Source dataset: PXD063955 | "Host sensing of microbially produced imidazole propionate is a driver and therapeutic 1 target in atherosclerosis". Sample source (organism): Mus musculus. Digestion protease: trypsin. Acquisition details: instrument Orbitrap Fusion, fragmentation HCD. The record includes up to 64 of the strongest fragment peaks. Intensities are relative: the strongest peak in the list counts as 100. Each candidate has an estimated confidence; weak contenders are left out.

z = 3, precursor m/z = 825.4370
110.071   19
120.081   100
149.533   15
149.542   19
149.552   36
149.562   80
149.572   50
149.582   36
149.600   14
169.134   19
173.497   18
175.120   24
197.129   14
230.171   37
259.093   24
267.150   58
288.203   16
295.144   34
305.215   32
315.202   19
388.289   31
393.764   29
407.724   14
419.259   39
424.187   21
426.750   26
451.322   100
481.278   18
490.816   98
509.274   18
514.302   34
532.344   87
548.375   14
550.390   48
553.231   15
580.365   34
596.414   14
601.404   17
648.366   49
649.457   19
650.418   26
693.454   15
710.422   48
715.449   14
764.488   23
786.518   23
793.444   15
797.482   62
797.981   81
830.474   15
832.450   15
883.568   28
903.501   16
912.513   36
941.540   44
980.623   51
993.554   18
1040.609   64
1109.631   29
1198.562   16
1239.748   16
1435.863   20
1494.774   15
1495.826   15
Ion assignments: 120.08: imm. F, 451.32: y1, 797.98: y9(2+) 13C, 797.48: y9(2+), 267.15: a2, 580.37: y2, 295.14: b2, 305.22: whole tag, 764.49: y4, 424.19: b3, 993.55: y6, 601.40: internal PAK(+304.21), 903.50: y11-17(2+), 830.47: internal PAK(+304.21)ND, 693.45: y3, 553.23: b4, 715.45: internal PAK(+304.21)N
Top hit: FFEEVNDPAK(+304.21)NDALEK(+304.21) (secure)
Mods: a TMTpro tag on K10 and a TMTpro tag on K16; Chemical formula: C99[13C]14H174N22[15N]4O35; Monoisotopic mass: 2473.2986 Da; Error: -3.8 ppm; Cleavages seen: 9 of 15; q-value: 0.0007; From protein: Very long-chain specific acyl-CoA dehydrogenase, mitochondrial (Acadvl, P50544); Protein positions: 113-128; Protein's organism: Mus musculus; Order taken from the database: V5-D7, P8-K10, N11-D12